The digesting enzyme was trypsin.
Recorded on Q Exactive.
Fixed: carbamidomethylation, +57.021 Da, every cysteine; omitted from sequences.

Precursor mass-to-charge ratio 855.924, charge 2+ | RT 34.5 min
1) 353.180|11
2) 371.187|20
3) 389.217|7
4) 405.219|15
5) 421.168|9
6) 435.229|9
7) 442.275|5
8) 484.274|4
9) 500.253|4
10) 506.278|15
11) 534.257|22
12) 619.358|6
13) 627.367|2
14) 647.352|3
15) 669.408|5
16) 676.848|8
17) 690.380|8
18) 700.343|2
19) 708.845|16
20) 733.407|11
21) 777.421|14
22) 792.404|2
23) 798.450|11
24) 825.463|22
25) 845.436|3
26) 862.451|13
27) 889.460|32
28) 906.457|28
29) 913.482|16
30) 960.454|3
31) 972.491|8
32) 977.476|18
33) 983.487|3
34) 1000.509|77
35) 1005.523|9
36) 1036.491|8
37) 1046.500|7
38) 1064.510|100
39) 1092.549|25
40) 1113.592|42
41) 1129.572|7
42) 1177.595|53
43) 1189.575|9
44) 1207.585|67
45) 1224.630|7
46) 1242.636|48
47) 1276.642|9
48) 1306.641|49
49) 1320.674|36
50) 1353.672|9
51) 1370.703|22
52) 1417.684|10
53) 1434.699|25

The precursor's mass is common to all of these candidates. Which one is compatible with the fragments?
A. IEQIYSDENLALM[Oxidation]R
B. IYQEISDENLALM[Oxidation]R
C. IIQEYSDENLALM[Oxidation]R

B: IYQEISDENLALM[Oxidation]R.

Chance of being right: 99%
Fragment assignments:
b3 405.22
y4 506.28
b4 534.26
y5 619.36
y6-CH4SO 669.41
y12-H2O++ 708.85
y6 733.41
y7-CH4SO 798.45
y7 862.45
y8-CH4SO 913.48
y8-NH3 960.45
y8 977.48
y9-CH4SO 1000.51
y9-H2O 1046.50
y9 1064.51
y10-CH4SO 1113.59
y10 1177.60
y11-CH4SO 1242.64
y11 1306.64
y12-CH4SO 1370.70
y12-NH3 1417.68
y12 1434.70